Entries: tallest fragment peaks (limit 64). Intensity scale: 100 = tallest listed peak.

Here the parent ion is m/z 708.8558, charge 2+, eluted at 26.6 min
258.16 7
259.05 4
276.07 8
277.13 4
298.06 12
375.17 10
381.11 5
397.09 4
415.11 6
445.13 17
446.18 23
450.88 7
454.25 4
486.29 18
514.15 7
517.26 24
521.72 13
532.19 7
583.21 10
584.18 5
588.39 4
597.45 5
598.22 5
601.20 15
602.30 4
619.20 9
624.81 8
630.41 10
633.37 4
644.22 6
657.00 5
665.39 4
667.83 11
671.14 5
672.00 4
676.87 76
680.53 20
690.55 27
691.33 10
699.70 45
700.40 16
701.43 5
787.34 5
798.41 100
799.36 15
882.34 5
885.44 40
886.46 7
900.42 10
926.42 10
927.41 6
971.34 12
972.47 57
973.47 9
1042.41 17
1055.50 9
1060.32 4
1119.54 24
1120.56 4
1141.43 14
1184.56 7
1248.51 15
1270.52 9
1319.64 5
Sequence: PAEM(ox)SSPALAAVEK
Probability: 0.99
Modifications: oxidation on M4
Chemical formula: C60H101N15O22S
Monoisotopic mass: 1415.6966 Da
Error: +0.3 ppm
Bonds covered: 12 of 13
Neutral mass: 1415.697 Da
Cleavage: one end was not made by the enzyme
Order not shown by the fragments: P7-A8
What each peak is:
- y(2), 276.07
- y(3), 375.17
- y(4), 446.18
- y(5), 517.26
- y(6), 630.41
- y(8), 798.41
- y(9), 885.44
- y(10), 972.47
- y(11), 1119.54
- y(12), 1248.51
- y(12)++, 624.81
- y(13), 1319.64
- b(3), 298.06
- b(4), 445.13
- b(5), 532.19
- b(6), 619.20
- b(8), 787.34
- b(9), 900.42
- b(10), 971.34
- b(11), 1042.41
- b(12), 1141.43
- b(13), 1270.52
- y(2)-H2O, 258.16
- b(5)-H2O, 514.15
- b(6)-H2O, 601.20
- b(9)-H2O, 882.34
- p-H2O++, 699.70
- b(6)-H2O isotope, 602.30
- y(8) isotope, 799.36
- y(9) isotope, 886.46
- y(10) isotope, 973.47
- y(11) isotope, 1120.56

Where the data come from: Conditions of this sample: run type: standard; material: synthetic tryptic peptide pool. Fragment spectra were generated by CID and measured on Orbitrap Fusion ETD. Expect fragment mass errors of up to 0.5 m/z. These are synthetic peptides, not a digest.